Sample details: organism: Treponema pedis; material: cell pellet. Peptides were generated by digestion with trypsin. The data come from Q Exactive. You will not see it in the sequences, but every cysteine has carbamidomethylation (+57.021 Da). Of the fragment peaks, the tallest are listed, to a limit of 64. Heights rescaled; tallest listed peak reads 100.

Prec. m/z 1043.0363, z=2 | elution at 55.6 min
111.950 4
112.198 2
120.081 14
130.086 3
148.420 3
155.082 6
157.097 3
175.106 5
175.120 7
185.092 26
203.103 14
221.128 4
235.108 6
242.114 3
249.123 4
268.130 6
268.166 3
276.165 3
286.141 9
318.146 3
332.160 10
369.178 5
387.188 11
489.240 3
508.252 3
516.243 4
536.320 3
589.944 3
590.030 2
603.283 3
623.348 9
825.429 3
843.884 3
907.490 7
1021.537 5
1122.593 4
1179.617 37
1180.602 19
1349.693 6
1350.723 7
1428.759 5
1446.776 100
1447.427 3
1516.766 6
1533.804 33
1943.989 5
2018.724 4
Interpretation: TTTTFSPGLGTNGNISFITR
Posterior probability: 0.99
Modifications: none
Molecular formula: C91H145N25O31
Calculated mass: 2084.0538 Da
Precursor error: +2.0 ppm
Bond coverage: 12 of 19
Precursor neutral mass: 2084.058 Da
Order not shown by the fragments: T3-F5, G8-L9, G13-I15, F17-I18
Peak annotations:
| m/z | ion |
|---|---|
| 120.08 | imm F |
| 155.08 | int PG |
| 175.11 | a2 |
| 175.12 | y1 |
| 185.09 | b2-H2O |
| 203.10 | b2 |
| 221.13 | int TF-CO |
| 235.11 | int FS |
| 242.11 | int SPG |
| 249.12 | int TF |
| 268.17 | int PGL |
| 276.17 | y2 |
| 286.14 | b3-H2O |
| 332.16 | int FSP |
| 387.19 | b4-H2O |
| 536.32 | y4 |
| 623.35 | y5 |
| 907.49 | y8 |
| 1021.54 | y9 |
| 1122.59 | y10 |
| 1179.62 | y11 |
| 1349.69 | y13 |
| 1428.76 | y14-H2O |
| 1446.78 | y14 |
| 1516.77 | y15-NH3 |
| 1533.80 | y15 |